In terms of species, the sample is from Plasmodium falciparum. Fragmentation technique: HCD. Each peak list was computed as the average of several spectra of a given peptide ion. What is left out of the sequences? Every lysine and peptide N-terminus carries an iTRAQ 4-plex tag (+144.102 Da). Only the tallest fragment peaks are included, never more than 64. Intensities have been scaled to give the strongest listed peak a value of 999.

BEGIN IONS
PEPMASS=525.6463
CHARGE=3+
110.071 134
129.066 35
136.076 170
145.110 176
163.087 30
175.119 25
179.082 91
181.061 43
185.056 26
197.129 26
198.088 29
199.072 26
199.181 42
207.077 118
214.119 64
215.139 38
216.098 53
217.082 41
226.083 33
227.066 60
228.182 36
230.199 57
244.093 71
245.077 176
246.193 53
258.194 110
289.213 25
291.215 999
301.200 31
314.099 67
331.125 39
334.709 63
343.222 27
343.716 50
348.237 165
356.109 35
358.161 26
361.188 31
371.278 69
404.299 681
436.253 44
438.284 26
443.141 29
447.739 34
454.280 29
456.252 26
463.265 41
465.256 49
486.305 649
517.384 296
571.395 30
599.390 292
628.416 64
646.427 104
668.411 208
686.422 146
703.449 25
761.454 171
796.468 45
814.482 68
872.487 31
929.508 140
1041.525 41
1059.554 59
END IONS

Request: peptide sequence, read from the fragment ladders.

The precursor at m/z 525.6463 with charge 3+ has a neutral mass of 1573.917 Da.

y series, read from the C-terminus, starting from water plus a proton (19.018):
y1 291.215: +272.197 = K(+144.10)
y2 404.299: +113.084 = L/I
y3 517.384: +113.085 = L/I
y4 646.427: +129.043 = E
y5 761.454: +115.027 = D
Whole peptide (MH+) minus the last y ion: 813.47 = an unresolved gap

b ladder, read from the N-terminal end, beginning with a proton (1.007):
b1 258.194: +257.187 = L/I with the terminal +144.10
b2 371.278: +113.084 = L/I
b3 486.305: +115.027 = D
b4 599.390: +113.085 = L/I
b5 686.422: +87.032 = S
b6 814.482: +128.060 = Q
b7 929.508: +115.026 = D

LLDLSQDELIK is the matched peptide, and its calculated mass is 1573.917 Da. Caveat: nothing in these steps tells L from I.

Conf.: high, 99%
Ion assignments: y1 291.215; y2 404.299; y3 517.384; y4 646.427; y5 761.454; b1 258.194; b2 371.278; b3 486.305; b4 599.390; b5 686.422; b6 814.482; b7 929.508; y4-H2O 628.416; y6-NH3 872.487; y6-H2O^2 436.253; b5-H2O 668.411; b6-H2O 796.468; b8-NH3 1041.525; a1 230.199; a4 571.395; internal SQ-H2O 198.088; internal SQ 216.098; internal DE-CO 217.082; internal DE-H2O 227.066; internal QD 244.093; internal DE 245.077; internal SQD 331.125; internal DEL 358.161; tag ion 145.110